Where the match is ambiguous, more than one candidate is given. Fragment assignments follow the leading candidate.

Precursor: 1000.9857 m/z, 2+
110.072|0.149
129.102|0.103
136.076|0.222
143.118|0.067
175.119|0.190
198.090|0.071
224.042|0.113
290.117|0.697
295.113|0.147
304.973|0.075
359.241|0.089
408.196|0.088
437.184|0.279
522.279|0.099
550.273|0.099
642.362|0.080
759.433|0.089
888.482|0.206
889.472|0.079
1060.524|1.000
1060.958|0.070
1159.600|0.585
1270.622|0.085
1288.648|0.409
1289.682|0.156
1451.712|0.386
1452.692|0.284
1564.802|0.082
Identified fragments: 136.076 imm Y, 175.119 y1, 290.117 b3, 295.113 M[Oxidation]F internal, 359.241 y3, 408.196 M[Oxidation]FL internal, 437.184 b4, 522.279 a5, 550.273 b5, 759.433 y7, 888.482 y8, 1060.524 y10, 1159.600 y11, 1270.622 y12-H2O, 1288.648 y12, 1451.712 y13, 1564.802 y14
Assignment: AAM[Oxidation]FLYEVGDESAIEALR [almost certain, 99%]
Theoretical neutral mass: 1999.9561 Da; Precursor error: +0.4 ppm; Bond coverage: 10 of 17; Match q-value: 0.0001; Source protein: Uncharacterized protein YpgR (ypgR, P54169); Location: 317-334; Taxon: Bacillus subtilis; Precursor neutral mass: 1999.957 Da; Order not shown by the fragments: A1-M3, G9-D10, S12-E15, A16-L17

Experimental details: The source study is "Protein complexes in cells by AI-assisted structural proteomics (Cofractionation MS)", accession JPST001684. Material from Bacillus subtilis subsp. subtilis str. 168 was analysed. Conditions of this sample: strain: 168. Digest: trypsin. Data acquired on Q Exactive.